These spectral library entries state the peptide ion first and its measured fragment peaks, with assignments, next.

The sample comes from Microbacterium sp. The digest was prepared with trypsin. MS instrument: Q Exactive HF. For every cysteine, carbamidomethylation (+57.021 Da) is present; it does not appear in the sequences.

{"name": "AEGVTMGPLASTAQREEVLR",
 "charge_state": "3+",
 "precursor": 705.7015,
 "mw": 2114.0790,
 "peakList": [[155.082, 321, "int(GP)"], [157.097, 206, "int(GV)"], [169.061, 31, "int(EG-H2O)"], [173.092, 795, "a2"], [175.119, 400, "y1"], [183.150, 34, "int(PL-CO)"], [187.072, 93, "int(EG)"], [201.087, 980, "b2"], [201.123, 65, "int(VT)"], [205.101, 103, "int(TM-CO)"], [211.145, 50, "int(PL)"], [213.124, 21], [213.409, 22], [227.139, 27], [233.096, 59, "int(TM)"], [240.099, 53, "b3-H2O"], [240.134, 168, "int(GVT-H2O)"], [255.134, 31], [258.108, 1000, "b3"], [258.144, 203, "int(GVT)"], [268.129, 92, "int(EGV-H2O)"], [268.165, 64, "int(GPL)"], [271.176, 24, "y2-NH3"], [286.142, 21, "int(EGV)"], [296.125, 30], [311.171, 130], [313.190, 21], [314.134, 26], [329.138, 23], [329.182, 483, "a4"], [341.144, 21], [351.167, 67], [357.178, 118, "b4"], [369.178, 87], [371.170, 21], [379.161, 27], [387.271, 138, "y3"], [395.194, 62], [440.212, 34, "b5-H2O"], [458.225, 65, "b5"], [472.187, 24], [513.263, 24], [516.316, 71, "y4"], [645.359, 23, "y5"], [659.316, 21], [675.370, 26], [735.418, 114, "y13++"], [763.921, 300, "y14++"], [764.935, 47], [829.440, 131, "y15++"], [829.940, 234, "y15++ iso1"], [830.429, 58], [871.452, 24, "y16-NH3++"], [879.962, 404, "y16++"], [880.463, 494, "y16++ iso1"], [912.486, 21, "y7-NH3"], [929.993, 25], [958.009, 133, "y18++"], [983.524, 24, "y8-NH3"], [1002.549, 34], [1084.570, 25, "y9-NH3"], [1171.613, 108, "y10-NH3"], [1242.648, 69, "y11-NH3"], [1243.633, 62]]}
Certainty: 0.99